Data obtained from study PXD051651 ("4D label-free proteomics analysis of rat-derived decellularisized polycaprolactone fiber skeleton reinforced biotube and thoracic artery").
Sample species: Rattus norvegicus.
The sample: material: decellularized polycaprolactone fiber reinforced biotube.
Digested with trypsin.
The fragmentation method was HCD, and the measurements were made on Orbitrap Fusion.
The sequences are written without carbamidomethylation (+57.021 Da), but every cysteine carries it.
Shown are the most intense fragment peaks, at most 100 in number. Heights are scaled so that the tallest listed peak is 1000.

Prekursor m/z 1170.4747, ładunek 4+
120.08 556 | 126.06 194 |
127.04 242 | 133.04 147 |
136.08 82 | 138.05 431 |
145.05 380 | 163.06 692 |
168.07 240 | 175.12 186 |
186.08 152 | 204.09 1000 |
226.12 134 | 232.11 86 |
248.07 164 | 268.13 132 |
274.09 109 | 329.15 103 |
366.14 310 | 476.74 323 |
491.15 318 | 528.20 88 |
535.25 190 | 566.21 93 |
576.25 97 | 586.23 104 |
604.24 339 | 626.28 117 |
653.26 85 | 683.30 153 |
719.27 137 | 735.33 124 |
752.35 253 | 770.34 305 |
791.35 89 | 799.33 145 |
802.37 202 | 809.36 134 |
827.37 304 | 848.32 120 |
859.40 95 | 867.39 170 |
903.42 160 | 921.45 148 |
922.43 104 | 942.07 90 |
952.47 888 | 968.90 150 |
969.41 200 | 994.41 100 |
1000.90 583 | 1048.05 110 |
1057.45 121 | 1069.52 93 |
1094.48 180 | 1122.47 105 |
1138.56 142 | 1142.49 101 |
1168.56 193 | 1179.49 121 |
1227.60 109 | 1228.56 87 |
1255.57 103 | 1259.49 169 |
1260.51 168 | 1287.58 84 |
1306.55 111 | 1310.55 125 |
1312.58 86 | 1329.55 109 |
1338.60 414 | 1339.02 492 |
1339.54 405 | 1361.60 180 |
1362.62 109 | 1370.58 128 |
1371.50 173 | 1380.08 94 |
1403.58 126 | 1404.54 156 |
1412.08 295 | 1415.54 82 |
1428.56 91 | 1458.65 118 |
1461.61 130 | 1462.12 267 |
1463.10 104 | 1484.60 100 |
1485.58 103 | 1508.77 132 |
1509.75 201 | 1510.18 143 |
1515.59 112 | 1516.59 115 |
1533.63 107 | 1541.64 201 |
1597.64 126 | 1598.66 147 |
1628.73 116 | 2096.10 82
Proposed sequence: unidentified
Precursor neutral mass: 4677.870 Da